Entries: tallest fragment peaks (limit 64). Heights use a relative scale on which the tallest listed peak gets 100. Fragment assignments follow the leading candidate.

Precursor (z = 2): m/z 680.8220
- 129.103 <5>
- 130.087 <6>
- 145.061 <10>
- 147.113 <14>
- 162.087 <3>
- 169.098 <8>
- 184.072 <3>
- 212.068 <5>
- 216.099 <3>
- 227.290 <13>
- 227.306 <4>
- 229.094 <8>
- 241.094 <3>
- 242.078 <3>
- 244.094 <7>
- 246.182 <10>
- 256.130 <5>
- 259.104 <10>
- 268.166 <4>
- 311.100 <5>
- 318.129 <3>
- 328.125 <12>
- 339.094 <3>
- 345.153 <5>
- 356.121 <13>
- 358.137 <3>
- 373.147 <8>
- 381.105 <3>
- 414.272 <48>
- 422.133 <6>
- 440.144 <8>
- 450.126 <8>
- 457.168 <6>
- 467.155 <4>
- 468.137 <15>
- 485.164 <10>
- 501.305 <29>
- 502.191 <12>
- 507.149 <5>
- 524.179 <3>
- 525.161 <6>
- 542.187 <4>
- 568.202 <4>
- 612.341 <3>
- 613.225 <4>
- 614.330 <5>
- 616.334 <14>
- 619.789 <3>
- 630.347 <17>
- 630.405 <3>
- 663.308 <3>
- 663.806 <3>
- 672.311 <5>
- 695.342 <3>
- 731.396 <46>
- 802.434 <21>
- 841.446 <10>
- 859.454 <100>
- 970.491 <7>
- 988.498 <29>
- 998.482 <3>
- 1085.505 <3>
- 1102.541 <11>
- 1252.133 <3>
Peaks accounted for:
147.113: y1
246.182: y2
414.272: y4
501.305: y5
630.347: y6
731.396: y7
802.434: y8
859.454: y9
988.498: y10
1102.541: y11
145.061: b2
259.104: b3
373.147: b4
502.191: b5
129.103: y1-H2O
130.087: y1-NH3
612.341: y6-H2O
841.446: y9-H2O
970.491: y10-H2O
1085.505: y11-NH3
241.094: b3-H2O
242.078: b3-NH3
356.121: b4-NH3
485.164: b5-NH3
542.187: b6-NH3
613.225: b7-NH3
345.153: a4
672.311: precursor-NH3^2+
169.098: internal PA
216.099: internal NE-CO
229.094: internal NN
244.094: internal NE
256.130: internal SPA
268.166: internal PAV
318.129: internal TES
358.137: internal NNE
Best match: SGNNEGATESPAVK
Probability correct: 99%
Chemical formula: C54H89N17O24; Error: +2.1 ppm; Intensity explained: 76%; Residues whose order the peaks leave open: S1-G2, P11-A12

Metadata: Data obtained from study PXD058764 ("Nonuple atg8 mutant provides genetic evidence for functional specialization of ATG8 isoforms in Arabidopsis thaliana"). The sample originates from Arabidopsis thaliana. Sample conditions: strain: Col-0; material: seedlings, 7-day-old; extract: streptavidin pull-down of biotinylated proteins, on-bead trypsin digest. Enzyme used for proteolysis: trypsin. Acquisition details: instrument Orbitrap Exploris 480, fragmentation HCD.